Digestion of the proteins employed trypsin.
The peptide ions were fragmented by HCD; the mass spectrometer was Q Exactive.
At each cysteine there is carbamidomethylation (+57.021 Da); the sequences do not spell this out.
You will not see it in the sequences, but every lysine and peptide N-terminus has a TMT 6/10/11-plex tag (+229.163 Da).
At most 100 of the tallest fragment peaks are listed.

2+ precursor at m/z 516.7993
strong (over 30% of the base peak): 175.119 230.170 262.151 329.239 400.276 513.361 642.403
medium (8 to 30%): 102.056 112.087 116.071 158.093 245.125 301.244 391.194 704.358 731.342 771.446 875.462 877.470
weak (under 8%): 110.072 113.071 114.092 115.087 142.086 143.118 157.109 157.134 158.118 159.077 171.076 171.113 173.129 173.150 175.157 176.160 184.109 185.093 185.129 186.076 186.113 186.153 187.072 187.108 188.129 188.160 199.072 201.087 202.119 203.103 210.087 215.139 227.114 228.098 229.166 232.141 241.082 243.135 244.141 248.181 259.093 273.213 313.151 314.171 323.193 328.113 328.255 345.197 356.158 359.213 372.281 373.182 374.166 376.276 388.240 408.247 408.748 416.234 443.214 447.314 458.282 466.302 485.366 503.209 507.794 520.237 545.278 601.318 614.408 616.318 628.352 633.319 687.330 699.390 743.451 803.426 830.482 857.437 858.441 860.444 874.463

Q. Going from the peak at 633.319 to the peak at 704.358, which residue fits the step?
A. The spacing comes out at 71.039. That corresponds to alanine (A), residue mass 71.037.

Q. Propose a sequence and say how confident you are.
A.
- VALEESR (prob. 0.99)

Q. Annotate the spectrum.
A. 262.151 = y_2; 230.170 = tag ion; 175.119 = y_1; 400.276 = b_2; 642.403 = b_4; 329.239 = b_1; 513.361 = b_3; 158.093 = y_1-NH3; 301.244 = a_1; 771.446 = b_5; 245.125 = y_2-NH3; 391.194 = y_3; 112.087 = Imm-R-NH3; 704.358 = y_6; 102.056 = Imm-E; 614.408 = a_4; 743.451 = a_5; 244.141 = y_2-H2O; 485.366 = a_3; 185.129 = internal AL; 157.134 = internal AL-CO; 372.281 = a_2; 507.794 = prec-H2O²⁺; 157.109 = y_1-H2O; 633.319 = y_5; 241.082 = internal EE-H2O; 259.093 = internal EE; 314.171 = internal ALE; 373.182 = y_3-H2O; 243.135 = internal LE; 520.237 = y_4; 687.330 = y_6-NH3; 374.166 = y_3-NH3; 503.209 = y_4-NH3; 215.139 = internal LE-CO; 443.214 = internal ALEE

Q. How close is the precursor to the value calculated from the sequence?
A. The m/z calculates to 516.7980, so the error is +2.5 ppm.